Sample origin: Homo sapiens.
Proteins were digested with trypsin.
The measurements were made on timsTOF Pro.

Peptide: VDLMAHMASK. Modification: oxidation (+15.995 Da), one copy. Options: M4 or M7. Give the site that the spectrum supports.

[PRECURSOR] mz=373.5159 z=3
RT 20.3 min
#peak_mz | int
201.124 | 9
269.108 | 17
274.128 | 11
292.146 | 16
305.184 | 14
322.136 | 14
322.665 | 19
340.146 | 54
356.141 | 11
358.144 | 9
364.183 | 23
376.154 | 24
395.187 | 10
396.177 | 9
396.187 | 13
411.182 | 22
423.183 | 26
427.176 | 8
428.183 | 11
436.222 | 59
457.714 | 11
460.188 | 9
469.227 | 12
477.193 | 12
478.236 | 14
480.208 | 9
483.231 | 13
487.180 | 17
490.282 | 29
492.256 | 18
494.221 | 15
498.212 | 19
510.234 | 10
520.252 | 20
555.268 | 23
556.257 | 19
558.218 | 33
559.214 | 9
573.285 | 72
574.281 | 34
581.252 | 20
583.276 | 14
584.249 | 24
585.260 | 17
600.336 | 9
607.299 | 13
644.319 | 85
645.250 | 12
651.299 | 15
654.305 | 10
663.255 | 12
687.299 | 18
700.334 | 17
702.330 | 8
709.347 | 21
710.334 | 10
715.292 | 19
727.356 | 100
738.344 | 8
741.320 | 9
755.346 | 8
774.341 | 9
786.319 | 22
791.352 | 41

The site turns out to be M4: VDLM[+15.9949]AHMASK. Ion(s) y_4 at 436.222, y_5 at 573.285 and y_6 at 644.319: match for M4, no match for M7.

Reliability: very high, 99%
Fragment matches:
305.184	y_3
322.665	y_6++
340.146	internal AHM
356.141	internal M[+15.9949]AH
364.183	y_7-CH4SO++
376.154	internal DLM[+15.9949]
396.177	y_7++
411.182	internal AHMA
427.176	internal HMAS
436.222	y_4
478.236	y_9-CH4SO++
487.180	internal M[+15.9949]AHM
510.234	y_9++
555.268	y_5-H2O
556.257	y_5-NH3
573.285	y_5
644.319	y_6
727.356	y_7-CH4SO
774.341	y_7-NH3
791.352	y_7